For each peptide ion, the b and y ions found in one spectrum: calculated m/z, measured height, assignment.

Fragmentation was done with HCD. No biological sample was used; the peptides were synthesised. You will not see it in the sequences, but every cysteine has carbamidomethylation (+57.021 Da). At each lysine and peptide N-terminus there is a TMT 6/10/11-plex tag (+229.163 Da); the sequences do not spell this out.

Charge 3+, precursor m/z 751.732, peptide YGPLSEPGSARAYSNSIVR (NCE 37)
{175.119, 42} <y1> / {274.187, 3} <y2>
{393.234, 21} <b1> / {450.255, 21} <b2>
{474.303, 2} <y4> / {568.812, 5} <y10++>
{588.346, 2} <y5> / {660.392, 12} <b4>
{672.859, 8} <b11++> / {675.378, 9} <y6>
{689.365, 100} <y13++> / {747.424, 18} <b5>
{753.887, 3} <y14++> / {797.403, 4} <y15++>
{838.442, 8} <y7> / {876.466, 38} <b6>
{890.447, 7} <b15++> / {902.471, 10} <y17++>
{909.479, 13} <y8> / {930.982, 28} <y18++>
{933.963, 25} <b16++> / {990.505, 9} <b17++>
{1030.541, 3} <b8> / {1040.039, 11} <b18++>

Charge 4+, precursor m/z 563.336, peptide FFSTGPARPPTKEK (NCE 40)
{354.230, 3} <y5+++> / {376.276, 18} <y1>
{377.239, 30} <b1> / {386.581, 11} <y6+++>
{431.792, 4} <y3++> / {482.316, 7} <y4++>
{494.645, 2} <y9+++> / {505.318, 7} <y2>
{513.652, 5} <y10+++> / {524.307, 23} <b2>
{530.842, 47} <y5++> / {547.303, 28} <b8++>
{576.345, 6} <y12+++> / {579.368, 100} <y6++>
{611.339, 20} <b3> / {625.368, 20} <y13+++>
{657.419, 2} <y7++> / {692.937, 3} <y8++>
{712.387, 15} <b4> / {741.464, 10} <y9++>
{769.408, 39} <b5> / {769.975, 12} <y10++>
{820.498, 13} <y11++> / {862.576, 2} <y3>
{864.014, 24} <y12++> / {866.461, 3} <b6>
{937.549, 26} <y13++> / {963.624, 2} <y4>
{1060.677, 5} <y5> / {1157.729, 11} <y6>

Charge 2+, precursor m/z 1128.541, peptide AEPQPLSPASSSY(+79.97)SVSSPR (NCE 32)
{175.119, 4} <y1> / {272.172, 15} <y2>
{301.207, 19} <b1> / {359.204, 8} <y3>
{430.250, 100} <b2> / {446.236, 9} <y4>
{527.303, 6} <b3> / {545.304, 3} <y5>
{632.336, 3} <y6> / {652.780, 2} <y12++>
{655.361, 52} <b4> / {696.296, 1} <y13++>
{752.414, 3} <b5> / {801.364, 6} <y15++>
{865.498, 19} <b6> / {875.366, 1} <y7>
{913.920, 7} <y17++> / {952.530, 26} <b7>
{962.398, 3} <y8> / {978.441, 1} <y18++>
{1049.430, 5} <y9> / {1136.462, 7} <y10>
{1294.684, 2} <b11> / {1304.552, 31} <y12>
{1391.584, 14} <y13> / {1601.721, 25} <y15>
{1711.778, 1} <b14> / {1810.846, 2} <b15>
{1826.832, 21} <y17>

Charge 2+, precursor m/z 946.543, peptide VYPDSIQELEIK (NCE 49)
{329.239, 100} <b1> / {376.276, 34} <y1>
{489.360, 14} <y2> / {492.302, 28} <b2>
{618.402, 5} <y3> / {704.382, 15} <b4>
{731.486, 4} <y4> / {791.414, 8} <b5>
{860.529, 2} <y5> / {904.498, 2} <b6>
{988.588, 1} <y6> / {1032.556, 2} <b7>
{1161.599, 1} <b8>

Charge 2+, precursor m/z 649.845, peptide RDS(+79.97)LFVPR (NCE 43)
{175.119, 100} <y1> / {272.172, 64} <y2>
{371.240, 10} <y3> / {386.271, 21} <b1>
{501.298, 16} <b2> / {518.309, 9} <y4>
{631.393, 15} <y5>

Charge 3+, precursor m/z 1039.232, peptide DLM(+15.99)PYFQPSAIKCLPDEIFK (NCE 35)
{345.197, 73} <b1> / {376.276, 46} <y1>
{458.281, 72} <b2> / {489.279, 2} <y6++>
{523.344, 39} <y2> / {605.317, 51} <b3>
{636.428, 20} <y3> / {702.369, 2} <b4>
{765.471, 51} <y4> / {804.465, 19} <y9++>
{861.007, 10} <y10++> / {865.433, 11} <b5>
{880.498, 7} <y5> / {896.526, 10} <y11++>
{933.515, 5} <b12++> / {940.042, 3} <y12++>
{977.551, 100} <y6> / {988.568, 57} <y13++>
{1013.531, 13} <b13++> / {1052.597, 7} <y14++>
{1070.073, 5} <b14++> / {1090.635, 20} <y7>
{1126.132, 10} <y15++> / {1140.560, 15} <b7>
{1176.113, 2} <b16++> / {1207.663, 4} <y16++>
{1240.634, 2} <b17++> / {1250.665, 24} <y8>
{1256.190, 30} <y17++> / {1370.710, 2} <b19++>
{1508.766, 2} <b11> / {1607.923, 8} <y9>
{1721.007, 3} <y10> / {1792.044, 2} <y11>
{1879.076, 2} <y12> / {1976.129, 7} <y13>

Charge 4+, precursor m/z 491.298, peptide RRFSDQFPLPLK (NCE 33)
{293.710, 30} <y3++> / {297.838, 5} <b5+++>
{340.524, 15} <b6+++> / {376.276, 40} <y1>
{389.547, 31} <b7+++> / {421.898, 21} <b8+++>
{446.254, 23} <b5++> / {459.593, 2} <b9+++>
{489.360, 31} <y2> / {510.283, 29} <b6++>
{583.817, 100} <b7++> / {586.413, 84} <y3>
{632.343, 12} <b8++> / {688.885, 35} <b9++>
{699.497, 2} <y4>

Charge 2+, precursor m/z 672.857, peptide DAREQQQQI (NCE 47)
{132.102, 18} <y1> / {260.160, 5} <y2>
{345.197, 100} <b1> / {351.193, 20} <b4++>
{415.222, 23} <b5++> / {416.234, 60} <b2>
{479.251, 19} <b6++> / {543.281, 23} <b7++>
{572.335, 12} <b3> / {607.310, 6} <b8++>
{644.336, 6} <y5> / {701.378, 40} <b4>
{773.379, 6} <y6> / {829.437, 14} <b5>
{929.480, 13} <y7> / {957.495, 11} <b6>
{1000.517, 53} <y8>

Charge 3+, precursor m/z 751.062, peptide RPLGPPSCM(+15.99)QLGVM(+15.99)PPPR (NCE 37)
{175.119, 42} <y1> / {193.639, 2} <b1++>
{233.642, 8} <y4++> / {272.172, 10} <y2>
{298.708, 3} <b3++> / {327.218, 13} <b4++>
{369.224, 19} <y3> / {375.745, 34} <b5++>
{386.271, 26} <b1> / {424.271, 18} <b6++>
{466.277, 100} <y4> / {467.787, 15} <b7++>
{547.803, 42} <b8++> / {596.408, 5} <b3>
{613.313, 11} <y5> / {621.320, 13} <b9++>
{685.350, 19} <b10++> / {712.381, 6} <y6>
{741.892, 16} <b11++> / {750.482, 3} <b5>
{769.403, 32} <y7> / {770.402, 35} <b12++>
{819.937, 13} <b13++> / {882.487, 18} <y8>
{893.454, 6} <b14++> / {934.567, 10} <b7>
{1010.545, 8} <y9> / {1094.598, 8} <b8>

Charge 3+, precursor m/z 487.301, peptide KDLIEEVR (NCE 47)
{175.119, 57} <y1> / {274.187, 51} <y2>
{294.218, 4} <b1++> / {351.731, 100} <b2++>
{403.230, 9} <y3> / {408.273, 28} <b3++>
{464.815, 12} <b4++> / {529.337, 9} <b5++>
{532.273, 5} <y4> / {593.858, 2} <b6++>
{645.357, 4} <y5> / {702.455, 5} <b2>
{758.441, 13} <y6> / {815.539, 2} <b3>
{873.468, 3} <y7>